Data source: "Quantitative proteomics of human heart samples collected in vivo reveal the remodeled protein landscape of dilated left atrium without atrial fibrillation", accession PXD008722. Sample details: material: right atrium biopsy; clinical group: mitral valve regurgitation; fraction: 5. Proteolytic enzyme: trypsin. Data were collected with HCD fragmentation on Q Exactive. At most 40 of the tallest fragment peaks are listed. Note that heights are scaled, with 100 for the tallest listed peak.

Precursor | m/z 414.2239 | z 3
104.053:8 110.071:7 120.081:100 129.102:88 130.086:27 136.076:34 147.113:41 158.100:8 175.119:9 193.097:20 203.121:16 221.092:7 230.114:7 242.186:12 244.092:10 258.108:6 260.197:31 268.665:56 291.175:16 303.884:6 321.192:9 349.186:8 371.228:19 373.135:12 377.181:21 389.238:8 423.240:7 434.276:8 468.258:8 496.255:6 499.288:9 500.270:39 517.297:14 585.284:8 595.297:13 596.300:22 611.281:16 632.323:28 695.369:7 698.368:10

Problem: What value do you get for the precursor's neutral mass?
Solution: Result 1239.650 Da; calc: (m/z − 1.00728) × 3.

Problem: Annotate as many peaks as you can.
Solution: 147.113: y1 +K; 260.197: y2 +L; 389.238: y3 +E; 517.297: y4 +Q; 632.323: y5 +D; 242.186: b2 +IK; 129.102: y1-H2O; 130.086: y1-NH3; 371.228: y3-H2O; 499.288: y4-H2O; 500.270: y4-NH3; 193.097: int(GY-CO); 221.092: int(GY); 230.114: int(QE-CO); 244.092: int(DQ); 258.108: int(QE); 349.186: int(KGY); 373.135: int(DQE); 496.255: int(KGYF); 120.081: Imm-F; 136.076: Imm-Y

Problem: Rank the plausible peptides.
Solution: IKGYFDQELK, 0.99

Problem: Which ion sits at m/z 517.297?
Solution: For m/z 517.297, the assignment is y4: the last 4 residues (QELK), charge 1+.

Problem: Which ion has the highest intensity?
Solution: The peak at m/z 120.081 comes from Imm-F, that is, the immonium ion of phenylalanine.

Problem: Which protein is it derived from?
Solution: Large ribosomal subunit protein mL49 (MRPL49, Q13405), residues 149 to 158.